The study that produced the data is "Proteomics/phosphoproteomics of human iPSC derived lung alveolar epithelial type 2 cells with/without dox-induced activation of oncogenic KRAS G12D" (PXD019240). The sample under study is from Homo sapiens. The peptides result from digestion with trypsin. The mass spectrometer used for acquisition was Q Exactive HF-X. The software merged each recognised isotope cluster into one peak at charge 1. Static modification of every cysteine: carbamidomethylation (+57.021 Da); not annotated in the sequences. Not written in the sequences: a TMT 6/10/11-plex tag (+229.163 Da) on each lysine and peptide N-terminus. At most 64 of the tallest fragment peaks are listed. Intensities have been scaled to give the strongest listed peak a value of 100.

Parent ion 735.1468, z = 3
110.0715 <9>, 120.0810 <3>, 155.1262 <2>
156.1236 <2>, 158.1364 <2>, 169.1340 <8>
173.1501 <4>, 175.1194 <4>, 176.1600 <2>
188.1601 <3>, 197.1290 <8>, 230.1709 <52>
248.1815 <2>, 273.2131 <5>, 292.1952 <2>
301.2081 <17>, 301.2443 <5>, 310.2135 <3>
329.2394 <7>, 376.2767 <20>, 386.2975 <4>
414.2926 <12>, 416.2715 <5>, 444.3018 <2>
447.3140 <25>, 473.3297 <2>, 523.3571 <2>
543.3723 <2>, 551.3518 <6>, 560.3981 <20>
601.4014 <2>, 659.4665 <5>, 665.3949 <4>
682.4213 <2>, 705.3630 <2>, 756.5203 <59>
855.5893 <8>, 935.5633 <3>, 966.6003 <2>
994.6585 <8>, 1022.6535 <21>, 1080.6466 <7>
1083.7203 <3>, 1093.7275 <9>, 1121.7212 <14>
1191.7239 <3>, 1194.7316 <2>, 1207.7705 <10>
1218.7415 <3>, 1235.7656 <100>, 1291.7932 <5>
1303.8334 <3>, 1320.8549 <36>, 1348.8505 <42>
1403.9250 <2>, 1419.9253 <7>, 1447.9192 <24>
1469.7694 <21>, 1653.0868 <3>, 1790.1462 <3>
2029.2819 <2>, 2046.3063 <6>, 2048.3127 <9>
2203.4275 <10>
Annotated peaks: 376.2767 (y1 +K) | 447.3140 (y2 +A) | 560.3981 (y3 +I) | 659.4665 (y4 +V) | 756.5203 (y5 +P) | 855.5893 (y6 +V) | 1653.0868 (y11) | 1790.1462 (y12 +H) | 301.2081 (b1 +A) | 414.2926 (b2 +I) | 551.3518 (b3 +H) | 665.3949 (b4 +N) | 1022.6535 (b5 +K) | 1121.7212 (b6 +V) | 1235.7656 (b7 +N) | 1348.8505 (b8 +I) | 1447.9192 (b9 +V) | 543.3723 (y3-NH3) | 1218.7415 (b7-NH3) | 273.2131 (a1) | 386.2975 (a2) | 523.3571 (a3) | 994.6585 (a5) | 1093.7275 (a6) | 1207.7705 (a7) | 1320.8549 (a8) | 1419.9253 (a9) | 2203.4275 (prec) | 169.1340 (int(VP-CO)) | 197.1290 (int(VP)) | 310.2135 (int(IVP)) | 110.0715 (imm. H) | 230.1709 (tag ion)
Rank 1: AIHNKVNIVPVIAK
P(correct): 0.99
Alternatives: none
Modified residues: only the fixed ones
Chemical formula: C94[13C]12H182N23[15N]3O23
Calculated mass: 2202.4185 Da
Precursor error: +0.0 ppm
Intensity explained: 82%
Bonds covered: 13 of 13
From protein: Septin-2 (SEPTIN2, Q15019)
Precursor neutral mass: 2202.419 Da
Order not fixed by the main ion series: none